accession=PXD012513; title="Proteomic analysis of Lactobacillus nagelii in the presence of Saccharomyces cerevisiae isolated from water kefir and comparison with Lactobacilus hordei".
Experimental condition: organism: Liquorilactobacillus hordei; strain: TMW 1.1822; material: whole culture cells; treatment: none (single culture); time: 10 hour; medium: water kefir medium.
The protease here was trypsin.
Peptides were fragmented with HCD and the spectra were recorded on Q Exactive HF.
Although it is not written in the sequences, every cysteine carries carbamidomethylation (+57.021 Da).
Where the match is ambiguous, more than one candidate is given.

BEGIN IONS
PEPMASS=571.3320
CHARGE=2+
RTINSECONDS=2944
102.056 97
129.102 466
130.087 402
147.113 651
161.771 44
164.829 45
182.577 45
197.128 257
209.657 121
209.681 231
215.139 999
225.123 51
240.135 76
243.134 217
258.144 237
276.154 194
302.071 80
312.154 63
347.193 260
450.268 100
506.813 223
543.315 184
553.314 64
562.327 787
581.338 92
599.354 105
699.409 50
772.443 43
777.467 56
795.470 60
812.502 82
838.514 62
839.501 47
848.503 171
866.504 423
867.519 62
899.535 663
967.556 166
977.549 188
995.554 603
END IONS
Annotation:
- y1, 147.11
- y2, 276.15
- y3, 347.19
- y5, 543.32
- y6, 699.41
- y7, 812.50
- y8, 899.54
- y8++, 450.27
- y9++, 506.81
- b2, 243.13
- b5, 599.35
- b7, 795.47
- b8, 866.50
- b9, 995.55
- y1-H2O, 129.10
- y1-NH3, 130.09
- y2-H2O, 258.14
- b2-H2O, 225.12
- b3-H2O, 312.15
- b5-H2O, 581.34
- b7-H2O, 777.47
- b8-H2O, 848.50
- b9-H2O, 977.55
- a1, 102.06
- a2, 215.14
- a8, 838.51
- a9, 967.56
- parent-H2O++, 562.33
- int(PV), 197.13
Candidates, best first:
- ELSLRPVAEK (confident)
Molecular formula: C50H88N14O16; Error: -0.7 ppm; Backbone bonds with an ion: 8 of 9; Protein: Phosphoglycerate kinase (pgk, A0A3Q8C902); Location: 71-80; Measured neutral mass: 1140.649 Da; Residues whose order the peaks leave open: P6-V7